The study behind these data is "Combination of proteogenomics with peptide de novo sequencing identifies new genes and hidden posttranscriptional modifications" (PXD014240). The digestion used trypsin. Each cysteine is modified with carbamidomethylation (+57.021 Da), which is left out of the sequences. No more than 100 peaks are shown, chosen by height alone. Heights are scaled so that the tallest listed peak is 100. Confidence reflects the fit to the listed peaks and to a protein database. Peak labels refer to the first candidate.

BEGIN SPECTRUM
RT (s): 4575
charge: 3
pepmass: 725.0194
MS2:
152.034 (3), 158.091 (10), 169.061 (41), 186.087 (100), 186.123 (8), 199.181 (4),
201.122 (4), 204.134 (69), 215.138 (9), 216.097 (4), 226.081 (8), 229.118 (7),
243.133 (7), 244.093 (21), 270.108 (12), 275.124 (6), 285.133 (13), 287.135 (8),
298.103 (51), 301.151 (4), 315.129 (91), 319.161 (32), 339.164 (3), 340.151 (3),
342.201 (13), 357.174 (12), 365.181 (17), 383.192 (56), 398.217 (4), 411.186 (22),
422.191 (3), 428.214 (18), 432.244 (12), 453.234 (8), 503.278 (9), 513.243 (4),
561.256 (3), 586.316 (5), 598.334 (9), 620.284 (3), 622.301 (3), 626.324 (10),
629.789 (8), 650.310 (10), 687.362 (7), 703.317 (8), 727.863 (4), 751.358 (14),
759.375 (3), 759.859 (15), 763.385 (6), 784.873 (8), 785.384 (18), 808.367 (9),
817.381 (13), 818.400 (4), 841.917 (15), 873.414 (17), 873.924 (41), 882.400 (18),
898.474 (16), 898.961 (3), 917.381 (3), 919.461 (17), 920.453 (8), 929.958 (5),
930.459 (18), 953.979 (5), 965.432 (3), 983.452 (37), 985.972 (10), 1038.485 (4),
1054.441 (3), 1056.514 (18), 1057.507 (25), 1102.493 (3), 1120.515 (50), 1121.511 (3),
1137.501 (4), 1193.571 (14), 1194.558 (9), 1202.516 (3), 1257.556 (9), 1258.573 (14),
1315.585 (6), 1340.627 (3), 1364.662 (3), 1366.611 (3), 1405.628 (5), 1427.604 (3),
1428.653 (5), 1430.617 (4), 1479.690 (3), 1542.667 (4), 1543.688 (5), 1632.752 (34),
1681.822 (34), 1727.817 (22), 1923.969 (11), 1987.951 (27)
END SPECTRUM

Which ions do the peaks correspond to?
186.087 (b2), 315.129 (b3), 204.134 (y2), 298.103 (b3-NH3), 1120.515 (y10), 169.061 (b2-NH3), 983.452 (y9), 1632.752 (y14), 1681.822 (y15-CH4SO), 319.161 (y3), 1987.951 (y17), 411.186 (b4-NH3), 1727.817 (y15-H2O), 244.093 (int NE), 1056.514 (y10-CH4SO), 428.214 (b4), 882.400 (y8), 873.414 (y15 2+), 898.474 (b8-H2O), 751.358 (y7), 1193.571 (y11-CH4SO), 342.201 (int LLD), 285.133 (int FH), 432.244 (y4), 357.174 (int NEL), 1923.969 (y17-CH4SO), 985.972 (y17-NH3 2+), 158.091 (a2), 650.310 (y6), 503.278 (y5), 808.367 (y14-NH3 2+), 1257.556 (y11), 215.138 (int EL-CO), 186.123 (y2-H2O), 226.081 (int NE-H2O), 287.135 (a3), 703.317 (b12-NH3 2+), 687.362 (y7-CH4SO), 229.118 (int LD), 243.133 (int EL), 275.124 (int HH), 929.958 (y16 2+), 1405.628 (b12-NH3), 586.316 (y6-CH4SO), 818.400 (y8-CH4SO), 398.217 (int IFH), 301.151 (y3-H2O), 216.097 (int NE-CO), 513.243 (int DIFH), 201.122 (int LD-CO), 759.375 (y13 2+), 339.164 (int NEL-H2O), 1102.493 (y10-H2O), 965.432 (y9-H2O), 620.284 (y11-H2O 2+), 422.191 (int FHH), 1121.511 (y10 M+1)

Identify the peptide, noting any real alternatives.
{"ANELLDIFHHTMTM(ox)ALDGK": "99%"}